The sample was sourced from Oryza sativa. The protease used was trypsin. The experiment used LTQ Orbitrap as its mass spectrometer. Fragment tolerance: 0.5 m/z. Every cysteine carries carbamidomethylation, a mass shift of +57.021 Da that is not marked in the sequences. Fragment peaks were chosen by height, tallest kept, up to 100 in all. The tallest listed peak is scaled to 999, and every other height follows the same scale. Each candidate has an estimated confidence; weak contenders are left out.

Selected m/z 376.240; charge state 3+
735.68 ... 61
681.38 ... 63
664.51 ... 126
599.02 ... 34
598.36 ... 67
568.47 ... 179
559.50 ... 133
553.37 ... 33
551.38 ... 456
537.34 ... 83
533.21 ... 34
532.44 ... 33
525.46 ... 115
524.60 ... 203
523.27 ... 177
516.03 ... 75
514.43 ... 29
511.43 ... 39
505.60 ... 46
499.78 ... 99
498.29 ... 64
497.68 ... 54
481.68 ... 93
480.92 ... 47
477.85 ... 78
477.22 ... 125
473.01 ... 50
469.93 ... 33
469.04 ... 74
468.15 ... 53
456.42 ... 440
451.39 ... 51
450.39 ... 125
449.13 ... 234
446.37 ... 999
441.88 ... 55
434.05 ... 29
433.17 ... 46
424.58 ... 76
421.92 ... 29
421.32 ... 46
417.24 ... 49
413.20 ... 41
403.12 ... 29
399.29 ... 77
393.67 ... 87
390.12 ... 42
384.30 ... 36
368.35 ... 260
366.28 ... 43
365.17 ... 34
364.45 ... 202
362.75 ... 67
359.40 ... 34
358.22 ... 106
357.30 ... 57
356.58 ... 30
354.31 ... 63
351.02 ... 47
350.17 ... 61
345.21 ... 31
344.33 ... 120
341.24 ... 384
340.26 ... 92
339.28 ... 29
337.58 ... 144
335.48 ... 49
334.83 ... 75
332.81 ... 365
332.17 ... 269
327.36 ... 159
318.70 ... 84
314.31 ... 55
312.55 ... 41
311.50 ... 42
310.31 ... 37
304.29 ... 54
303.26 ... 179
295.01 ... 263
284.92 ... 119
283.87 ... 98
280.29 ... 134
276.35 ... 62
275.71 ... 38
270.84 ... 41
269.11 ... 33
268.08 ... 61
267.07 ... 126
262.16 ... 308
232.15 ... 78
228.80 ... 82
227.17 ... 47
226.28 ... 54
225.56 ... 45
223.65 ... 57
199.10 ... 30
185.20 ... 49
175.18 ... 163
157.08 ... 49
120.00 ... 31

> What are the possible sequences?
KRPSVLALSR
How sure: almost certain, 99%

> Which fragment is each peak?
175.18,y1
262.16,y2
280.29,y5^2+
284.92,b5^2+
341.24,b6^2+
354.31,a3
446.37,y4
477.22,b9^2+
499.78,y9^2+
559.50,y5
568.47,b5

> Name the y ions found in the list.
y1, y2, y4, y5 and y9.

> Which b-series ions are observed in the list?
b5, b6 and b9.

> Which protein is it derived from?
transketolase (134P10.11, Q84ZY2), residues 592 to 601; it is shared, with other genes numbering 3.

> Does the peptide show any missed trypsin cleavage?
1 missed: after K1.